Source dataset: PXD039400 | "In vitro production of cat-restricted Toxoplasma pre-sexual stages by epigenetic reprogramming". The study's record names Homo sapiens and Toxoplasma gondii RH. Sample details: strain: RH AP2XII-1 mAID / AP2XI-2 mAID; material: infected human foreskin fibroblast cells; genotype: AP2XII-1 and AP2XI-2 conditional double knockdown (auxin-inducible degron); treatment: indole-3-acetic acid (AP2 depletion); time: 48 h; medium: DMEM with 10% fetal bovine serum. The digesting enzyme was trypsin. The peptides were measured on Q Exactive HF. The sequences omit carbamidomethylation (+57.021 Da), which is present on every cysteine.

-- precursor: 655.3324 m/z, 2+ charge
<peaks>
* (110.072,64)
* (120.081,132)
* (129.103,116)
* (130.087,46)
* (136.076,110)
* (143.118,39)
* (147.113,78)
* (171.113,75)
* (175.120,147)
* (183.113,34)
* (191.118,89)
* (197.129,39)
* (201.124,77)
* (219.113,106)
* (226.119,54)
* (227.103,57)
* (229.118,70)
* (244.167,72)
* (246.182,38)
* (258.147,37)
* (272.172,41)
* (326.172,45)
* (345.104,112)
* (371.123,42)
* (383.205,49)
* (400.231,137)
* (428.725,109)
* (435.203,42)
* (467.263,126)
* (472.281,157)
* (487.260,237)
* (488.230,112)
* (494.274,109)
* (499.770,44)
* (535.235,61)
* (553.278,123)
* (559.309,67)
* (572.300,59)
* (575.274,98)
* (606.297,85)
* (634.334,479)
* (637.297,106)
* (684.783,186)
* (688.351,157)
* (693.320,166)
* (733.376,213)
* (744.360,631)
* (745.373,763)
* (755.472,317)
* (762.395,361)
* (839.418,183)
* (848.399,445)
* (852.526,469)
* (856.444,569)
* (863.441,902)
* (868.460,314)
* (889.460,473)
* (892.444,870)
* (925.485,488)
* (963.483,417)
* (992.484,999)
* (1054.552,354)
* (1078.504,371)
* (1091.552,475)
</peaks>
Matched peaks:
ion	m/z
y(1)	175.120
y(4)	400.231
y(5)	487.260
y(6)	634.334
y(7)	762.395
y(8)	863.441
y(9)	992.484
y(10)	1091.552
b(2)	219.113
y(4)-NH3	383.205
y(7)-NH3	745.373
y(9)-NH3++	488.230
a(2)	191.118
internal PAG	226.119
F immonium	120.081
Candidate: AFVETQFSPAGR, 99%
Precursor error: +3.0 ppm | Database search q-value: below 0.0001 | Neutral mass: 1308.650 Da | Order not shown by the fragments: A1-F2, P9-G11